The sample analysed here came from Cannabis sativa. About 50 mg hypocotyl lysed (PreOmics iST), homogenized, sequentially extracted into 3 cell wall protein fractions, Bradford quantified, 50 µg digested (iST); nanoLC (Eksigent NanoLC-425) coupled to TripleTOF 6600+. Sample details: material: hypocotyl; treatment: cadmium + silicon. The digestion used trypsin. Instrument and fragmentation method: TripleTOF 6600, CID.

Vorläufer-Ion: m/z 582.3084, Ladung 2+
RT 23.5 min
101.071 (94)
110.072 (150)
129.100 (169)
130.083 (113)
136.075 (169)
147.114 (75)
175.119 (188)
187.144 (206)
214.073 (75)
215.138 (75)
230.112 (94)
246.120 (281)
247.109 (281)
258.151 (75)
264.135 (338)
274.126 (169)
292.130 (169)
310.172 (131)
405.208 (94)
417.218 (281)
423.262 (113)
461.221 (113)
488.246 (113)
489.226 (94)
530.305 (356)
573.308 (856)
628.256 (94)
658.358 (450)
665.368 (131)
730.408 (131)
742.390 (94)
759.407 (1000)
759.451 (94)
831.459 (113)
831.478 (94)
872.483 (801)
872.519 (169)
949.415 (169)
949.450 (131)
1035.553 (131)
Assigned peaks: y6 (759.407); parent-H2O++ (573.308); y7 (872.483); y5 (658.358); y4 (530.305); a2 (264.135); y3 (417.218); int LT-CO (187.144); y1 (175.119); imm(Y) (136.075); b2 (292.130); y8 (1035.553); b4-H2O (488.246); a1 (101.071); int TQ (230.112); b3 (405.208); b4-NH3 (489.226); y6-NH3 (742.390); int LT (215.138)
Possible sequences:
  QYLTQINQR, probable
Modifications: none
Elemental formula: C50H82N16O16
Calculated mass: 1162.6095 Da
Mass error: -6.2 ppm
Bond coverage: 7 of 8
Measured neutral mass: 1162.602 Da
Residues whose order the peaks leave open: N7-Q8